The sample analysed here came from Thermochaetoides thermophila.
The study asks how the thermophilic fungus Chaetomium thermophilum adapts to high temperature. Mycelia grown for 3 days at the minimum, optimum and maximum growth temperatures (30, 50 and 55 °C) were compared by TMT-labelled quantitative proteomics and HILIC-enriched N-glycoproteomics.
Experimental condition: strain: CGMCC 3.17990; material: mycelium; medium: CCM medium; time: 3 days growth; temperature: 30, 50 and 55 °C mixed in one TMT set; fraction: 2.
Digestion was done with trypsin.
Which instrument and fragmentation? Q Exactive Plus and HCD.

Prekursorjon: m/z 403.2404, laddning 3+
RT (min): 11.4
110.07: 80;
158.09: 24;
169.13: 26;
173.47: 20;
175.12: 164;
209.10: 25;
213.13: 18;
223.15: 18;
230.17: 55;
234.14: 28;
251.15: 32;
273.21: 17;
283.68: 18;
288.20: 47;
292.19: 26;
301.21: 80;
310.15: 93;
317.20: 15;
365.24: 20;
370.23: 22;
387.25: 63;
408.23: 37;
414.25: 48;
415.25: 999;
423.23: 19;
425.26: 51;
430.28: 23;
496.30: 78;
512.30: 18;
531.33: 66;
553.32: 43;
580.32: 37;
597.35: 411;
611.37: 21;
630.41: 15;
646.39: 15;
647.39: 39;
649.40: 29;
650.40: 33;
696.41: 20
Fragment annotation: y1 at 175.12; y2 at 288.20; y3 at 425.26; y3 2+ at 213.13; y4 at 496.30; y5 at 597.35; y6 at 696.41; b1 at 301.21; b2 at 415.25; b3 at 512.30; b4 at 611.37; y1-NH3 at 158.09; y3-NH3 at 408.23; y5-NH3 at 580.32; a1 at 273.21; a2 at 387.25; internal AH at 209.10; internal HL-CO at 223.15; internal HL at 251.15; internal TAH at 310.15; internal TAHL at 423.23; imm. H at 110.07; whole tag at 230.17
Proposed peptide: (tmt)-ANPVTAHLR [almost certain]
Modifications: a TMT 6/10/11-plex tag on the N-terminus
Chemical formula: C50[13C]4H91N16[15N]O14
Theoretical neutral mass: 1206.7036 Da
Precursor error: -3.5 ppm
Intensity explained: 83%
Bonds covered: 8 of 8
Organism: Chaetomium thermophilum
Specificity: one end was not made by the enzyme
Residues the ladder does not order: none